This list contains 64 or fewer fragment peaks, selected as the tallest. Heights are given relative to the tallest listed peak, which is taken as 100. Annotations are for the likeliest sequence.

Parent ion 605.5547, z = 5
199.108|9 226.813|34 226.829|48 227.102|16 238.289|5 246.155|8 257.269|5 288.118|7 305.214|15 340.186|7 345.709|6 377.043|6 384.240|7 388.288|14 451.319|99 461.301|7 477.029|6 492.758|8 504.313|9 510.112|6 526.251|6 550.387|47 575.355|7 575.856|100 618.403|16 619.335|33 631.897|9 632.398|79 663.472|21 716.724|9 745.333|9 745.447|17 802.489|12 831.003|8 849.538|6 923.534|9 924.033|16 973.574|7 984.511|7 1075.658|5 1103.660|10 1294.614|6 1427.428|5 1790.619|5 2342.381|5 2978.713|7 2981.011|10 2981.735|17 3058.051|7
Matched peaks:
* 199.108 = internal-PE-CO
* 227.102 = internal-PE
* 288.118 = internal-TEG
* 305.214 = tag ion
* 340.186 = internal-LPE
* 451.319 = y1+
* 504.313 = b2+
* 526.251 = internal-PELGE
* 550.387 = y2+
* 575.856 = b5++
* 619.335 = b3+
* 632.398 = b6++
* 663.472 = y3+
* 745.447 = b8++
* 849.538 = y5+
* 923.534 = b12++
* 924.033 = b12++ M+1
Best candidate: (tmtpro)-AQDVK(tmtpro)LPELGEGVTEGELVK(tmtpro)
ID confidence: 0.99
Formula: C116[13C]21H230N26[15N]6O42; Calculated mass: 3022.7372 Da; Matched intensity: 61%; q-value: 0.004; Precursor neutral mass: 3022.737 Da

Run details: Biological source: Bdellovibrio bacteriovorus HD100. Protein digestion was performed with trypsin. Data were collected on Orbitrap Fusion Lumos.